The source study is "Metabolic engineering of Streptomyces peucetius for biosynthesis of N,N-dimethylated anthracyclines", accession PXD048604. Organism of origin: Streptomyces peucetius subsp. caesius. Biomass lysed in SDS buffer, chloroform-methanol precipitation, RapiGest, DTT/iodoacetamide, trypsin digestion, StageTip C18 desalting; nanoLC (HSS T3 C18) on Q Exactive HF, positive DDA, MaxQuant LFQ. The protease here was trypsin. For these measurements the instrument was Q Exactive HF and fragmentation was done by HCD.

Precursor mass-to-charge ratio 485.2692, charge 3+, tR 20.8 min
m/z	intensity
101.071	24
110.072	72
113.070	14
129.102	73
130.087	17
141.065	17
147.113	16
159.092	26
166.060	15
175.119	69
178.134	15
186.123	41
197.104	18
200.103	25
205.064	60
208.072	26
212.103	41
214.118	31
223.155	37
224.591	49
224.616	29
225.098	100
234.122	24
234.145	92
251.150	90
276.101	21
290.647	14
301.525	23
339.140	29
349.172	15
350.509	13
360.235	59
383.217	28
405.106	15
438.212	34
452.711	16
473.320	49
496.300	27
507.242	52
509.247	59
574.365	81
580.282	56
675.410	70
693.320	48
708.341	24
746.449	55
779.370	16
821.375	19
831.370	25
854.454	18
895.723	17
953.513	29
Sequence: SHNVAAQATTLGKR
Match probability: 99%
Other contenders: none
Modifications: none | Chemical formula: C60H104N22O20 | Mass error: +4.2 ppm | Intensity explained: 48% | Bond coverage: 11 of 13 | Source protein: Adenylosuccinate lyase (purB, A0ABY6I271) | Neutral mass: 1452.786 Da | Order taken from the database: S1-H2, G12-K13
Interpreted peaks:
- 175.119: y1
- 360.235: y3
- 473.320: y4
- 574.365: y5
- 675.410: y6
- 746.449: y7
- 225.098: b2
- 339.140: b3
- 438.212: b4
- 509.247: b5
- 580.282: b6
- 290.647: b6(2+)
- 708.341: b7
- 779.370: b8
- 197.104: a2
- 186.123: int(GK)
- 200.103: int(AQ)
- 214.118: int(NV)
- 101.071: Imm-Q
- 110.072: Imm-H